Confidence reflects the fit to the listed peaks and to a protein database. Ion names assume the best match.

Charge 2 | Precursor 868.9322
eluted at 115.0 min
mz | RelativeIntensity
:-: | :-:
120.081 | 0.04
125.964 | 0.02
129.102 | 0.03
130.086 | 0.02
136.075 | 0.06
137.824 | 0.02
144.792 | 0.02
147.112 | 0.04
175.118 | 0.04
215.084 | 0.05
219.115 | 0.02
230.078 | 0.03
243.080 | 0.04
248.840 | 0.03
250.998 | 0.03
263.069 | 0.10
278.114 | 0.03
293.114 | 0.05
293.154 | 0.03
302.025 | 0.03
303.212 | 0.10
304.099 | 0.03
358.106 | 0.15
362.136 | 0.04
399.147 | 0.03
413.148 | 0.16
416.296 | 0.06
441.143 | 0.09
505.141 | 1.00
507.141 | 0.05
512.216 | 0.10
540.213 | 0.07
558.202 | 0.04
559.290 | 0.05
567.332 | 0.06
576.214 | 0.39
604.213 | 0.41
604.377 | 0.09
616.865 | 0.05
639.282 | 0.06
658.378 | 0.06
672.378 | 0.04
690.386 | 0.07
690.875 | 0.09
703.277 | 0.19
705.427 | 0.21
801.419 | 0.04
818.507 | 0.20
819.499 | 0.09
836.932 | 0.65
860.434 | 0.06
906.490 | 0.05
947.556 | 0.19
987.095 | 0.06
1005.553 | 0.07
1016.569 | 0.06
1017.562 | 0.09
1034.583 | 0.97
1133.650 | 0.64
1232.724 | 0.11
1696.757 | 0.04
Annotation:
- 129.102: y1-H2O
- 130.086: y1-NH3
- 147.112: y1
- 215.084: a2
- 243.080: b2
- 263.069: int. DM(+15.99)
- 303.212: y2
- 358.106: b3
- 362.136: int. VDM(+15.99)
- 416.296: y3
- 441.143: b4-CH4SO
- 505.141: b4
- 540.213: b5-CH4SO
- 567.332: y10^2
- 576.214: a5
- 604.213: b5
- 604.377: y5
- 616.865: y11^2
- 639.282: b6-CH4SO
- 658.378: y12-CH4SO^2
- 690.386: y12^2
- 703.277: b6
- 705.427: y6
- 818.507: y7
- 836.932: precursor-CH4SO^2
- 947.556: y8
- 1016.569: y9-H2O
- 1017.562: y9-NH3
- 1034.583: y9
- 1133.650: y10
- 1232.724: y11
Candidate peptides:
#1 C(+39.99)VDM(+15.99)VVSELTSTIRK 75%
Measured neutral mass: 1735.850 Da

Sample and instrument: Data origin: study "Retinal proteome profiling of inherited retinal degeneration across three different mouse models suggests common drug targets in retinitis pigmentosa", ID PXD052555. The biological material was derived from Mus musculus. Frozen retinas ground in liquid nitrogen, lysed in SDC buffer, reduced with TCEP, alkylated with chloroacetamide, digested with Lys-C and trypsin, desalted on C18; label-free DDA LC-MS/MS on Q Exactive, MaxQuant/MaxLFQ quantification. Recorded for this sample: material: retina; genotype: wild type; health: healthy; time: postnatal day 38; setting: dark rearing to postnatal day 28, then cyclic light rearing for 9 days; sex: female. Peptides were generated by digestion with trypsin. The instrument in this experiment was Q Exactive; ions were fragmented by HCD.